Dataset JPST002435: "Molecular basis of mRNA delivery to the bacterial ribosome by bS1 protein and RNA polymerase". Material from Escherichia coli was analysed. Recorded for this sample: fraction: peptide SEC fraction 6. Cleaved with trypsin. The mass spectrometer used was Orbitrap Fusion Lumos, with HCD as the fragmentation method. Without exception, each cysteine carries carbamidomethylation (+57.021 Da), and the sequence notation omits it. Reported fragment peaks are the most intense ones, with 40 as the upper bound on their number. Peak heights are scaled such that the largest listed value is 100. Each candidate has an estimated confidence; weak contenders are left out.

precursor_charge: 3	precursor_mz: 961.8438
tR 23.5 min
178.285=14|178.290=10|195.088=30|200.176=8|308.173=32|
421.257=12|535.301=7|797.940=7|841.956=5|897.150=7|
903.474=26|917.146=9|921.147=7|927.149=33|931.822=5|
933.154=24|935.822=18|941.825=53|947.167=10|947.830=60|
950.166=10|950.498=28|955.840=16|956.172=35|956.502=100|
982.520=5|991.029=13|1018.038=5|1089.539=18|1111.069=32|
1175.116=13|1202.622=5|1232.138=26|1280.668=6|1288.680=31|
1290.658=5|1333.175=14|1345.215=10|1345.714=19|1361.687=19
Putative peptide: GHIINKGEAIGVIAAQSIGEPGTQLTMR, carrying a sodium ion in place of a proton (+21.982 Da) at an undetermined site, probability 0.40
Explained peaks: y(8) 903.474, y(10) 1089.539, y(11) 1202.622, y(22)^2 1111.069, y(23)^2 1175.116, y(24)^2 1232.138, y(25)^2 1288.680, y(26)^2 1345.215, y(26)^3 897.150, b(2) 195.088, b(3) 308.173, b(4) 421.257, b(5) 535.301, b(16)^2 797.940, b(20)^2 991.029, b(20)-NH3^2 982.520, parent-H2O^3 955.840, parent-NH3^3 956.172, parent-NH3^3 iso1 956.502, y(26)^2 iso1 1345.714